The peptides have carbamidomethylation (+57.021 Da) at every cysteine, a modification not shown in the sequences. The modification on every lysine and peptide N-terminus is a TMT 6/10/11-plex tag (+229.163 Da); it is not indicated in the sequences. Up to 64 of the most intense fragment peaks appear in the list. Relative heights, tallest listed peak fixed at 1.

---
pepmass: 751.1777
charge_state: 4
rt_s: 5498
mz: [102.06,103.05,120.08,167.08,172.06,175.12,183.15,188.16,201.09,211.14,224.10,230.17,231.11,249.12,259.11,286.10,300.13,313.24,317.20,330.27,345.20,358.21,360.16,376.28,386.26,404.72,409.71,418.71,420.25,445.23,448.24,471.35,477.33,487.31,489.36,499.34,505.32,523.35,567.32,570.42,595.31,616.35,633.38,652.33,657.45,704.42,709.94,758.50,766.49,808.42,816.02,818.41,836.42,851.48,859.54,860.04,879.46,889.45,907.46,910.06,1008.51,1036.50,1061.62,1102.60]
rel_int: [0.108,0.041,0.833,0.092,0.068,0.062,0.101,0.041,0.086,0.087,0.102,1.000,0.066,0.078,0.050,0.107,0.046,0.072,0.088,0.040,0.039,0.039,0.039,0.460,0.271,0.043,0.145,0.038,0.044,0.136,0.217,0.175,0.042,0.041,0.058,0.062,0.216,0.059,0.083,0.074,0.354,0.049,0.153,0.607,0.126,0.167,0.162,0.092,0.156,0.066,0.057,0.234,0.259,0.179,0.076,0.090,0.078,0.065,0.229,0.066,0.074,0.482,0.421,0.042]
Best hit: SMFGPSAEFTSVLKPIFAQEK (prob. 0.99)
Elemental formula: C131[13C]12H224N27[15N]3O37S
Share of listed intensity explained: 82%
Bond coverage: 18 of 20
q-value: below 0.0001
From protein: Myomesin-3 (Myom3, A2ABU4)
Location: 265-285
Fragment assignments: 102.06 immonium E, 120.08 immonium F, 183.15 int. PI-28, 201.09 int. AE, 211.14 int. PI, 230.17 whole tag, 231.11 int. FT-18, 249.12 int. FT, 317.20 b1, 358.21 int. PIF, 376.28 y1, 420.25 a2, 448.24 b2, 471.35 int. LK, 487.31 y2-18, 505.32 y2, 567.32 a3, 570.42 int. VLK, 595.31 b3, 616.35 y3-17, 633.38 y3, 652.33 b4, 657.45 int. SVLK, 704.42 y4, 709.94 y8^2, 766.49 y9^2, 808.42 a6, 816.02 y10^2, 818.41 b6-18, 836.42 b6, 851.48 y5, 859.54 y11^2, 860.04 y11^2 13C, 879.46 a7, 889.45 b7-18, 907.46 b7, 910.06 y12^2, 1008.51 a8, 1036.50 b8, 1061.62 y7

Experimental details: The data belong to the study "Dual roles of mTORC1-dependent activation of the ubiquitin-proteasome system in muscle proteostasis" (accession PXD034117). The sample is from Mus musculus. Sample details: material: skeletal muscle. The proteins had been digested by trypsin. Instrument used: Q Exactive HF.